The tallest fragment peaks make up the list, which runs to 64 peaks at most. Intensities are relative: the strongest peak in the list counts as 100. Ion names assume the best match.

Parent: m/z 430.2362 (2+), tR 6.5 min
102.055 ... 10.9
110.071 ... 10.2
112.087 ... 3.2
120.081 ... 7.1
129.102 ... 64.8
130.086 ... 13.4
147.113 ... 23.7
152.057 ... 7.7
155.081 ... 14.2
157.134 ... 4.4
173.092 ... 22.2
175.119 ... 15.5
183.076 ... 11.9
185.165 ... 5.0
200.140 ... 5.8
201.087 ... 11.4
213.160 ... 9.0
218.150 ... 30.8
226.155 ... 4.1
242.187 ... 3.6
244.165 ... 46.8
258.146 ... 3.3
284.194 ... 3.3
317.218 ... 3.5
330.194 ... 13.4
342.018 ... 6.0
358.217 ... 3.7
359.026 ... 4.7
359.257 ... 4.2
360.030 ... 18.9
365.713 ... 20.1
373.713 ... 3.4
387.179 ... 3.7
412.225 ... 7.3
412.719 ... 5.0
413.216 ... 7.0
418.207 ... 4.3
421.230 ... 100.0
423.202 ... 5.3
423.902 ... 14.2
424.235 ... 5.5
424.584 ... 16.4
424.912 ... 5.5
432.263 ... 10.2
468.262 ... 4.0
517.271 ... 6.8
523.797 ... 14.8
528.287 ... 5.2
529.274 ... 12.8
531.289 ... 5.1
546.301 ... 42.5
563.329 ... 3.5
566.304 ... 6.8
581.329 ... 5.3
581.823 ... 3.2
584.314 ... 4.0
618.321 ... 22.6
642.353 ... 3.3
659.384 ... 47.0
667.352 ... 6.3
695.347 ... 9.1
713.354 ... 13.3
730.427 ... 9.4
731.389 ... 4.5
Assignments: y1+ at 147.113 | y3+ at 432.263 | y4+ at 546.301 | y5+ at 659.384 | y5++ at 330.194 | y6+ at 730.427 | y6++ at 365.713 | b2+ at 201.087 | b5+ at 584.314 | b6+ at 713.354 | y1-H2O+ at 129.102 | y1-NH3+ at 130.086 | y2-H2O+ at 258.146 | y4-H2O+ at 528.287 | y4-NH3+ at 529.274 | y5-NH3+ at 642.353 | b2-H2O+ at 183.076 | b5-H2O+ at 566.304 | b6-H2O+ at 695.347 | a1+ at 102.055 | a2+ at 173.092 | prec-H2O++ at 421.230 | imm R-NH3 at 112.087
Candidate peptides:
1) EALNREK (near certain, 99%)
Modifications: none
Monoisotopic mass: 858.4559 Da
Precursor mass error: +2.2 ppm
Bonds covered: 6 of 6
Protein match: Transcriptional repressor NrdR (nrdR, B2UQD6)
Location: 59-65
Taxon: Akkermansia muciniphila
Observed mass: 858.458 Da

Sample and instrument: The sample was taken from Akkermansia muciniphila ATCC BAA-835. Experimental condition: strain: MucT (ATCC BAA-835); material: cells; medium: basal medium; treatment: vehicle control; time: 12 h. Enzyme: trypsin. Run on Orbitrap Exploris 480, fragmented with HCD.